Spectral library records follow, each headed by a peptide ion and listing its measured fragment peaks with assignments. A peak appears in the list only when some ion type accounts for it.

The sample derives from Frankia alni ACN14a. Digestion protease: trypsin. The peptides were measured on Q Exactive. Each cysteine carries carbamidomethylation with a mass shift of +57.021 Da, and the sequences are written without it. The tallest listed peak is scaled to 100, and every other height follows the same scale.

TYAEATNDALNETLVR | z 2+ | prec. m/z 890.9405
237.123   100% "a2"; 1245.644   77% "y11"; 265.118   66% "b2"; 1316.681   60% "y12"; 915.526   54% "y8"; 1144.596   53% "y10"; 731.405   44% "y6"; 336.155   37% "b3"
1030.552   36% "y9"; 844.489   34% "y7"; 1516.763   31% "y14"; 1445.723   28% "y13"; 175.119   27% "y1"; 201.087   24% "internal-AE"; 488.320   22% "y4"; 272.124   17% "internal-AEA"
465.198   14% "b4"; 617.363   14% "y5"; 136.076   13% "immonium Y"; 274.187   11% "y2"; 173.092   10% "internal-AT"; 387.271   10% "y3"; 318.145   9% "b3-H2O"; 235.107   8% "internal-YA"
1299.665   7% "y12-NH3"; 1228.624   7% "y11-NH3"; 402.163   7% "internal-ATND"; 364.150   7% "internal-YAE"; 1127.575   7% "y10-NH3"; 447.189   7% "b4-H2O"; 518.224   7% "b5-H2O"; 1298.670   7% "y12-H2O"
1427.712   6% "y13-H2O"
Estimated confidence: very strong

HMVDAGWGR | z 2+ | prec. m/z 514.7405
110.072   100% "immonium H"; 760.374   49% "y7"; 269.107   47% "b2"; 546.279   44% "y5"; 891.415   36% "y8"; 661.305   18% "y6"; 175.119   15% "y1"; 241.112   15% "a2"
350.165   14% "b3-H2O"; 112.087   5% "immonium R-NH3"; 158.092   5% "y1-NH3"; 159.091   5% "immonium W"; 475.243   4% "y4"; 72.082   4% "immonium V"; 157.109   4% "y1-H2O"; 368.177   4% "b3"
215.115   3% "y2-NH3"; 483.199   3% "b4"; 505.733   3% "precursor-H2O²⁺"; 401.195   2% "y3-NH3"; 232.141   2% "y2"
Estimated confidence: very strong